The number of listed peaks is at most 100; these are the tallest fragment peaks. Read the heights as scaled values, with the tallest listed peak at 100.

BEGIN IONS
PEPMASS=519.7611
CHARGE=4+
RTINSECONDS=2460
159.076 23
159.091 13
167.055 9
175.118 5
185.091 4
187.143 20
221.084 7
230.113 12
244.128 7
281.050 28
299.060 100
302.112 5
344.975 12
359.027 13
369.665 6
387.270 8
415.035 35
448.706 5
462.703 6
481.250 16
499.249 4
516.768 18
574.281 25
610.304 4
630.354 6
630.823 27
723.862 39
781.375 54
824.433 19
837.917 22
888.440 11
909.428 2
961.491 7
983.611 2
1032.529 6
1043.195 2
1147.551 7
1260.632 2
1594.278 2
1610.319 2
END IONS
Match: SAAATLDWLDAHGHQDLVR
How sure: 0.99
Formula: C90H138N28O29
Calculated mass: 2075.0185 Da
Precursor error: -1.5 ppm
Protein: ATPases involved in chromosome partitioning (MSMEI_0949, I7G4I1)
Position in protein: 329-347
Protein's organism: Mycolicibacterium smegmatis
Precursor neutral mass: 2075.015 Da
Order not fixed by the main ion series: S1-A2, G13-H14, Q15-D16, L17-V18
Ions assigned:
159.076  b2+
159.091  Imm-W
175.118  y1+
230.113  b3+
244.128  internal AAT
302.112  internal DW
387.270  y3+
481.250  y8++
516.768  y9++
574.281  y10++
630.354  y5+
630.823  y11++
723.862  y12++
781.375  y13++
824.433  y7+
837.917  y14++
888.440  y15++
961.491  y8+
1032.529  y9+
1147.551  y10+
1260.632  y11+

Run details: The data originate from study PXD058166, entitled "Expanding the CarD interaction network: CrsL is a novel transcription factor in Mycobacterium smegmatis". Species: Mycolicibacterium smegmatis. Sample conditions: material: cells; genotype: wild type (untagged); time: stationary phase (24 h); medium: Middlebrook 7H9 with 0.2% glycerol and 0.05% Tween 80; extract: anti-FLAG immunoprecipitation eluate. The sample was digested using trypsin. Acquisition details: instrument Orbitrap Fusion Lumos, fragmentation HCD.